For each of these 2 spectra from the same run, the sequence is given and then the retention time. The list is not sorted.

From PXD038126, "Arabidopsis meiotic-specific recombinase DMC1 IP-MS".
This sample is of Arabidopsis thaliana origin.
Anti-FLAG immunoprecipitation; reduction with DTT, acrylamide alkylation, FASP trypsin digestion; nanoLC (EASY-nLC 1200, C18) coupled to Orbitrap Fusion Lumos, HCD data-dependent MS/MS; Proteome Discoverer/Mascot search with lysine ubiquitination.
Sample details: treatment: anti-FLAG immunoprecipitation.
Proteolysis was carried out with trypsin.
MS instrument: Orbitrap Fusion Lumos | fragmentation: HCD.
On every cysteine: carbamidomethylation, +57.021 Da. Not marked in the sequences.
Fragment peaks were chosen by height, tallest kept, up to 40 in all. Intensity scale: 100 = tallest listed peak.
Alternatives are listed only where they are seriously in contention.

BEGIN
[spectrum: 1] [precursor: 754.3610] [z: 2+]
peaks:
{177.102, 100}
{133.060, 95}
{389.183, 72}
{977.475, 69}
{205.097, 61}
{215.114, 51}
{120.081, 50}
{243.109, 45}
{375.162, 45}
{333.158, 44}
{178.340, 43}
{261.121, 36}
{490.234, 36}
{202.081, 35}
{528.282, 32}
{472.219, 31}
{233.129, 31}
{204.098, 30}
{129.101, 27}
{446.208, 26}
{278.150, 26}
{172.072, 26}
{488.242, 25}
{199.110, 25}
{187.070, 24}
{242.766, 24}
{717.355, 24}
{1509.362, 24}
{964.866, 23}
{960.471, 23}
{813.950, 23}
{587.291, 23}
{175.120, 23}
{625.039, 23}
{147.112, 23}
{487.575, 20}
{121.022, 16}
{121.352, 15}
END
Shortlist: {"GFQPTPYQTLGGGAN": 0.99}
Labelled peaks: imm(F) = 120.081 | y1 = 133.060 | internal GGG = 172.072 | a2 = 177.102 | y2-NH3 = 187.070 | y2 = 204.098 | b2 = 205.097 | y3-H2O = 243.109 | y3 = 261.121 | b3 = 333.158 | y5 = 375.162 | internal PYQ = 389.183 | y6 = 488.242 | y8 = 717.355 | y10 = 977.475
RT: 35.5 min

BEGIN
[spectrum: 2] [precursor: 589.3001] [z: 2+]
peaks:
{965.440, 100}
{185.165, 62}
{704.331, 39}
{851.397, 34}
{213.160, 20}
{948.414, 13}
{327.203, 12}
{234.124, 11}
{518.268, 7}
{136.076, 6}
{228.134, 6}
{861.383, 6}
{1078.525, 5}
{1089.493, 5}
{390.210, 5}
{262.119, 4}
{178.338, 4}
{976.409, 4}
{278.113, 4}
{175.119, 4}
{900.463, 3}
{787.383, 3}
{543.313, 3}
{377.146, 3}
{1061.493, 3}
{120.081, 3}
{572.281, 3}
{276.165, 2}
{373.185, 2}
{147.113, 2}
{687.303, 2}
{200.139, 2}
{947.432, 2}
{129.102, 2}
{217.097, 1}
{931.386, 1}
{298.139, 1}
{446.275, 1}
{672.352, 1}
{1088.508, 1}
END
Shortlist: {"VINFDAQNTR": 0.99}
Labelled peaks: imm(F) = 120.081 | y1 = 175.119 | a2 = 185.165 | internal IN-CO = 200.139 | b2 = 213.160 | internal IN = 228.134 | internal NF-CO = 234.124 | internal NF = 262.119 | y2 = 276.165 | b3 = 327.203 | y3-NH3 = 373.185 | internal NFD = 377.146 | y3 = 390.210 | y4 = 518.268 | y6-NH3 = 687.303 | y6 = 704.331 | y7 = 851.397 | y8-H2O = 947.432 | y8-NH3 = 948.414 | y8 = 965.440 | y9-NH3 = 1061.493 | y9 = 1078.525
RT: 27.1 min